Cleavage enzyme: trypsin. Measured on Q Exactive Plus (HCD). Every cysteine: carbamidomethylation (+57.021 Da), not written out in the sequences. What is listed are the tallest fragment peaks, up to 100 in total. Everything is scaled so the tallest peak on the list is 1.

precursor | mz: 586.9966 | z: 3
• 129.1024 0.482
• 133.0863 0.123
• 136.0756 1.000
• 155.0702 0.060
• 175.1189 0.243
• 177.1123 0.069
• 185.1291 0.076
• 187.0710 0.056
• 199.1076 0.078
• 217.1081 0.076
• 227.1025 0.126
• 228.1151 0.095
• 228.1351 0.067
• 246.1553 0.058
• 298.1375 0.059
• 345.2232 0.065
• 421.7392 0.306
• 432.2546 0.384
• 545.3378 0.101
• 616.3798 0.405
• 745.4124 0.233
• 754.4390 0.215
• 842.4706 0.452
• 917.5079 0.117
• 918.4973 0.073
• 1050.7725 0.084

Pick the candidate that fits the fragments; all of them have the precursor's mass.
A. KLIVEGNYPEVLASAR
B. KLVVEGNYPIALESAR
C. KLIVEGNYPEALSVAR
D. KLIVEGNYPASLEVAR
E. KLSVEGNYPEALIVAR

KLIVEGNYPEALSVAR, listed as C.

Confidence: 99%
Fragment ions:
136.0756  Imm-Y
175.1189  y1
185.1291  internal-AL
187.0710  internal-EG
199.1076  internal-PE-CO
227.1025  internal-PE
246.1553  y2
298.1375  internal-PEA
345.2232  y3
421.7392  y8(2+)
432.2546  y4
545.3378  y5
616.3798  y6
745.4124  y7
754.4390  b7
842.4706  y8
917.5079  b8